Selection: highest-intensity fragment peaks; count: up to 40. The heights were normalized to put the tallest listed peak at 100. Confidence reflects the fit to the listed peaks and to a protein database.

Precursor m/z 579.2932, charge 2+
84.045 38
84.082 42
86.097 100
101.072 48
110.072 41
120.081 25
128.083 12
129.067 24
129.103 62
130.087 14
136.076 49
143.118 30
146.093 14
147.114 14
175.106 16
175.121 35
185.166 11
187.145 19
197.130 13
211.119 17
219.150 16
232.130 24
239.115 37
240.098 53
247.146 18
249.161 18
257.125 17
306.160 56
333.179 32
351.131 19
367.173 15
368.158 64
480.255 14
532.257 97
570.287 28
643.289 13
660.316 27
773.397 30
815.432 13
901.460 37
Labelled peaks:
  84.045 Imm-E-H2O
  86.097 Imm-L/I
  101.072 a(1)
  175.121 y(1)
  239.115 b(2)-H2O
  240.098 b(2)-NH3
  257.125 b(2)
  306.160 y(2)
  367.173 b(3)-H2O
  368.158 b(3)-NH3
  480.255 b(4)-H2O
  532.257 y(4)
  570.287 precursor-H2O(2+)
  643.289 y(5)-NH3
  660.316 y(5)
  773.397 y(6)
  901.460 y(7)
Putative IDs: {"QQQLQPEMR": "99%"}
Theoretical neutral mass: 1156.5659 Da | Precursor error: +5.1 ppm | Explained intensity: 57% | Cleavages seen: 6 of 8 | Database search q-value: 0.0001

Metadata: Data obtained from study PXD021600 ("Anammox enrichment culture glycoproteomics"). The study's record names Candidatus Kuenenia stuttgartensis and Candidatus Brocadia sapporoensis. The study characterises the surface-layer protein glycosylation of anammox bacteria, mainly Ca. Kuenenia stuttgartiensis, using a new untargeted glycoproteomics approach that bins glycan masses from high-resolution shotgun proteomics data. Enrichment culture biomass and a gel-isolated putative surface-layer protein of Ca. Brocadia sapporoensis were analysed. The sample: material: enrichment culture biomass. The protein sample was treated with trypsin for digestion. Acquired on Q Exactive with HCD.